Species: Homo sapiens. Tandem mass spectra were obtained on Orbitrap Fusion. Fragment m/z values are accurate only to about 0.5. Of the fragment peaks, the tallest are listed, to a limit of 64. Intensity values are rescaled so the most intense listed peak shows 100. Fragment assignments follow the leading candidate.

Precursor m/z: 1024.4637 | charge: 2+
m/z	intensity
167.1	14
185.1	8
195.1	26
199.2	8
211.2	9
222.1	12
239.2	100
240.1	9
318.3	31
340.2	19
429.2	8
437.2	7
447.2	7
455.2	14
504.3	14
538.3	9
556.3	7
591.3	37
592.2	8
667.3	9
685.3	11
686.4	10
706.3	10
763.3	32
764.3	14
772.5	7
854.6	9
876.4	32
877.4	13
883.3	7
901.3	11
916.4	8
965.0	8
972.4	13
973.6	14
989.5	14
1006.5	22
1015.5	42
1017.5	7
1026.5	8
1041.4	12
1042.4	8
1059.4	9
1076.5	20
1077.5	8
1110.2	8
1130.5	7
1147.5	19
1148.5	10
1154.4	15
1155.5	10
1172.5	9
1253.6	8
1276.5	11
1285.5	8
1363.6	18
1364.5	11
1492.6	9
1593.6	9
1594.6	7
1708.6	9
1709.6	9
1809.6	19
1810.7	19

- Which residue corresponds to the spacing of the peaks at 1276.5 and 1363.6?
  The match is serine (S): gap 87.1, residue mass 87.0.

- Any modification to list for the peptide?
  Yes. Reportable: a heavy SILAC label on K19.

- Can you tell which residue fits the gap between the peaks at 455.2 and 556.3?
  A difference of 101.1 is observed; it matches threonine (T), residue mass 101.0.

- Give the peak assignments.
  211.2 -> a2, 222.1 -> b2-NH3, 239.2 -> b2, 318.3 -> y2, 340.2 -> b3, 429.2 -> y3-H2O, 437.2 -> b4-H2O, 447.2 -> y3, 455.2 -> b4, 504.3 -> y4, 538.3 -> b5-H2O, 556.3 -> b5, 591.3 -> y5, 592.2 -> y5 13C, 667.3 -> b6-H2O, 685.3 -> b6, 706.3 -> y6, 763.3 -> y7, 764.3 -> y7 13C, 772.5 -> b7, 876.4 -> y8, 877.4 -> y8 13C, 883.3 -> b8-H2O, 901.3 -> b8, 965.0 -> y18-H2O^2+, 972.4 -> b9, 989.5 -> y9, 1015.5 -> precursor-H2O^2+, 1041.4 -> b10-H2O, 1042.4 -> b10-H2O 13C, 1059.4 -> b10, 1076.5 -> y10, 1077.5 -> y10 13C, 1130.5 -> y11-NH3, 1147.5 -> y11, 1148.5 -> y11 13C, 1154.4 -> b11-H2O, 1155.5 -> b11-H2O 13C, 1172.5 -> b11, 1276.5 -> y12, 1285.5 -> b12, 1363.6 -> y13, 1364.5 -> y13 13C, 1492.6 -> y14, 1593.6 -> y15, 1594.6 -> y15 13C, 1708.6 -> y16, 1709.6 -> y16 13C

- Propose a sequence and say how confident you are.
  THTDTESEASILGDSGEYK[+8.0142]
Match confidence: 0.99
Close rivals: none